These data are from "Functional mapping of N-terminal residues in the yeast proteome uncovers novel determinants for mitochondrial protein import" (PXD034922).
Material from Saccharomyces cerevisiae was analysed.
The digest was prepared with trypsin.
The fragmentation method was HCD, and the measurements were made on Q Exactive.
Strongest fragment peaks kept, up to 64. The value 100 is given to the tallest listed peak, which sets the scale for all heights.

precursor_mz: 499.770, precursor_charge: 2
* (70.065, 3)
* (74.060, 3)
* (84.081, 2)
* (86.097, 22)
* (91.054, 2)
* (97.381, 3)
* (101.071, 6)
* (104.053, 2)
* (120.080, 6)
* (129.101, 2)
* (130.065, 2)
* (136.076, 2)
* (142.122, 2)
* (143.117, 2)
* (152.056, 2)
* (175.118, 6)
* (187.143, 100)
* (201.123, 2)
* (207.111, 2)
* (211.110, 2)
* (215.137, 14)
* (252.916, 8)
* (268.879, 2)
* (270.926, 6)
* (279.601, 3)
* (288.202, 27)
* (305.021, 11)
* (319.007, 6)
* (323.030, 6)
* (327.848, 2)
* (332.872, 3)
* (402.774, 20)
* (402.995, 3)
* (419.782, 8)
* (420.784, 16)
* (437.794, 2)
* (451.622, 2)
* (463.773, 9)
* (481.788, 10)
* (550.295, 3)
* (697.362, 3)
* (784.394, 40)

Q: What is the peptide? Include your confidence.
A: TISFFDLR
How sure: confident
Other possibilities: none found

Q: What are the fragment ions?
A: 175.118: y(1), 288.202: y(2), 550.295: y(4), 697.362: y(5), 784.394: y(6), 215.137: b(2), 74.060: a(1), 187.143: a(2), 201.123: internal IS, 86.097: immonium L/I, 120.080: immonium F